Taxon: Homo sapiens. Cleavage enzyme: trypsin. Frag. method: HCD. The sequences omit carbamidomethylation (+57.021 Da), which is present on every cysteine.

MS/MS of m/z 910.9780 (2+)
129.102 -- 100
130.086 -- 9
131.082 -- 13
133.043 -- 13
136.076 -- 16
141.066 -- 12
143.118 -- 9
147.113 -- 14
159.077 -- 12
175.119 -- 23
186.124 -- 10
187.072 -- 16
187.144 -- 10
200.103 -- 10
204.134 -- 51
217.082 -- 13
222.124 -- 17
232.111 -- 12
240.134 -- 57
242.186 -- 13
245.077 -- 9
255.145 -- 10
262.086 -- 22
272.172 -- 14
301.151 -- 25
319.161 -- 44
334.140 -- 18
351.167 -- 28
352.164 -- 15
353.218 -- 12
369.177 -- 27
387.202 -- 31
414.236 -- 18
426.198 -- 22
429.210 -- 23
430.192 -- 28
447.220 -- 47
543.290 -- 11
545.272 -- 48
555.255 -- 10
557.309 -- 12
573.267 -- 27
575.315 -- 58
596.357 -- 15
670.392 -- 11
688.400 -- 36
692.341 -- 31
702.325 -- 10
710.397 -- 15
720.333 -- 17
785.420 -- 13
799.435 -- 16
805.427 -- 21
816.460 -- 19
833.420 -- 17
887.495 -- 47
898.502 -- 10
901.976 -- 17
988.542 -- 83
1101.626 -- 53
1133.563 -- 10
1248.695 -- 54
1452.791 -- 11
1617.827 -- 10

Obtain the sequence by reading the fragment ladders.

The precursor ion (m/z 910.9780, charge 2+) has a neutral mass of 1819.941 Da.

y ions: C-terminus first, starting mass water plus a proton (19.018):
y1 147.113: +128.095 = K
y2 204.134: +57.021 = G
y3 319.161: +115.027 = D
y4 447.220: +128.059 = Q
y5 575.315: +128.095 = K
y6 688.400: +113.085 = L/I
y7 816.460: +128.060 = Q
y8 887.495: +71.035 = A
y9 988.542: +101.047 = T
y10 1101.626: +113.084 = L/I
y11 1248.695: +147.069 = F
y13 1452.791: +204.096 = a mass that would fit F + G
From the last y ion to the whole peptide (MH+): 368.16 = a stretch of undetermined residues

b ladder (N-terminus first), start = proton (1.007):
b(n) 240.134: +239.127 = a stretch of undetermined residues
b(n) 369.177: +129.043 = E
b(n) 426.198: +57.021 = G
b(n) 573.267: +147.069 = F
b(n) 720.333: +147.066 = F
b(n) 833.420: +113.087 = L/I
b(n) 1133.563: +300.143 = a stretch of undetermined residues
b(n) 1617.827: +484.264 = a stretch of undetermined residues
The whole peptide (MH+ - H2O) lies 185.11 above the last b ion, matching a mass that would fit G + K

These singly charged ions give only part of the sequence: (239.127 Da)EGFFLTAQLKQDGK. Leu and Ile weigh the same, so both are written L.

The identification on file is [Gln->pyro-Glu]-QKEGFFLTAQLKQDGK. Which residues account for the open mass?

239.127 Da is [Gln->pyro-Glu]-QK, whose residues add up to 239.127.
Total: 1819.947 Da calculated, 1819.941 Da from the precursor.

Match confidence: near certain
Peaks accounted for: 129.102 = y(1)-H2O; 130.086 = y(1)-NH3; 147.113 = y(1); 159.077 = int(EG-CO); 186.124 = y(2)-H2O; 187.072 = int(EG); 200.103 = int(AQ); 204.134 = y(2); 222.124 = b(2)-H2O; 240.134 = b(2); 242.186 = int(LK); 301.151 = y(3)-H2O; 319.161 = y(3); 334.140 = int(EGF); 351.167 = b(3)-H2O; 352.164 = int(GFF); 369.177 = b(3); 414.236 = int(LTAQ); 426.198 = b(4); 429.210 = y(4)-H2O; 430.192 = y(4)-NH3; 447.220 = y(4); 545.272 = a(5); 555.255 = b(5)-H2O; 557.309 = y(5)-H2O; 573.267 = b(5); 575.315 = y(5); 670.392 = y(6)-H2O; 688.400 = y(6); 692.341 = a(6); 702.325 = b(6)-H2O; 720.333 = b(6); 799.435 = y(7)-NH3; 805.427 = a(7); 816.460 = y(7); 833.420 = b(7); 887.495 = y(8); 901.976 = precursor-H2O++; 988.542 = y(9); 1101.626 = y(10); 1133.563 = b(10); 1248.695 = y(11); 1452.791 = y(13); 1617.827 = b(14)